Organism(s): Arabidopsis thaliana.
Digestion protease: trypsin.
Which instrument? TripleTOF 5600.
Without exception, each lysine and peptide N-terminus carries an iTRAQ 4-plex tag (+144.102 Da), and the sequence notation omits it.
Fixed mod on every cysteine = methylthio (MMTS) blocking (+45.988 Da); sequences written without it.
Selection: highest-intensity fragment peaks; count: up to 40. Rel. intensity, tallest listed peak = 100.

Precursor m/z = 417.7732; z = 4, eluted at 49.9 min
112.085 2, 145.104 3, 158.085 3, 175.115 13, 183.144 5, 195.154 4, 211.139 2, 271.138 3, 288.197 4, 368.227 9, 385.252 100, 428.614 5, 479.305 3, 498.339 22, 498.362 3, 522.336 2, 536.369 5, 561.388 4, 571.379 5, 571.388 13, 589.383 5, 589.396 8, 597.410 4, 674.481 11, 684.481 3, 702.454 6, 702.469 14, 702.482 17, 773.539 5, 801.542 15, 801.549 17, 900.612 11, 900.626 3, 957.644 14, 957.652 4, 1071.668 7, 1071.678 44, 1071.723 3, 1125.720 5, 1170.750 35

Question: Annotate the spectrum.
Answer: y_3+ 385.252; y_4+ 498.339; y_5+ 597.410; b_3+ 589.396; b_4+ 702.469; b_5+ 801.542; b_6+ 900.612; b_7+ 957.644; b_8+ 1071.678; b_9+ 1170.750; y_3-NH3+ 368.227; b_3-H2O+ 571.379; a_3+ 561.388; a_4+ 674.481; internal VGN 271.138

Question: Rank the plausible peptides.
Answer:
1) KATLVVGNVLPLR	99%